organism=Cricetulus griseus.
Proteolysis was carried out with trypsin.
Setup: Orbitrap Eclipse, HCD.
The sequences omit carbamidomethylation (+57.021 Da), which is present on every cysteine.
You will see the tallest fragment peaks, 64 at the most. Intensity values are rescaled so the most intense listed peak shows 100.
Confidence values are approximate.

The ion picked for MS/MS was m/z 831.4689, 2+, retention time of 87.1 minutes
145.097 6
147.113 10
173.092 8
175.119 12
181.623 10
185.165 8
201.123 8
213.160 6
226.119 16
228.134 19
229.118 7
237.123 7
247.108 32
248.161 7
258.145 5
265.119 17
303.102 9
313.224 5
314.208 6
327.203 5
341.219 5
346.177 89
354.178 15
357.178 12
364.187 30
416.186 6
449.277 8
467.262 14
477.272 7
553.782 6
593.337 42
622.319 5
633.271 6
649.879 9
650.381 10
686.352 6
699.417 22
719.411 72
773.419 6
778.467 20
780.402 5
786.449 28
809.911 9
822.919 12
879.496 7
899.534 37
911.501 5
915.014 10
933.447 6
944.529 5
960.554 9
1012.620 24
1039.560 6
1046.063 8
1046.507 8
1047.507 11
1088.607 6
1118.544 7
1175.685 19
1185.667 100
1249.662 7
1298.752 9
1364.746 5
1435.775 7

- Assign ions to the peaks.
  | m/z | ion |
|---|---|
| 147.113 | y1 +K |
| 719.411 | y6 |
| 960.554 | y8 +QI |
| 1088.607 | y9 +Q |
| 1185.667 | y10 +P |
| 593.337 | y10(2+) |
| 1298.752 | y11 +L |
| 649.879 | y11(2+) |
| 699.417 | y12(2+) +V |
| 265.119 | b2 +YT |
| 364.187 | b3 +V |
| 477.272 | b4 +L |
| 258.145 | y2-NH3 |
| 247.108 | b2-H2O |
| 346.177 | b3-H2O |
| 237.123 | a2 |
| 449.277 | a4 |
| 185.165 | internal-VL-CO |
| 201.123 | internal-TV |
| 213.160 | internal-VL |
| 226.119 | internal-PQ |
| 314.208 | internal-TVL |
| 354.178 | internal-PQQ |
| 467.262 | internal-LPQQ |
| 650.381 | y11(2+) M+1 |

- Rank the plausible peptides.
  #1 YTVLPQQIPSFLQK (confidence 0.99)

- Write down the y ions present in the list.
  y1, y6, y8, y9, y10, y11 and y12.

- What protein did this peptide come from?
  Gamma-tubulin complex component (Tubgcp2, A0A8C2LCP4), residues 432 to 445.

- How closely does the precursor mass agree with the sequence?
  Compared with the calculated m/z (831.4667), the error amounts to +2.6 ppm.

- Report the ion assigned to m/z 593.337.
  What appears at m/z 593.337 is y10(2+), namely the last 10 residues (PQQIPSFLQK), charge 2+.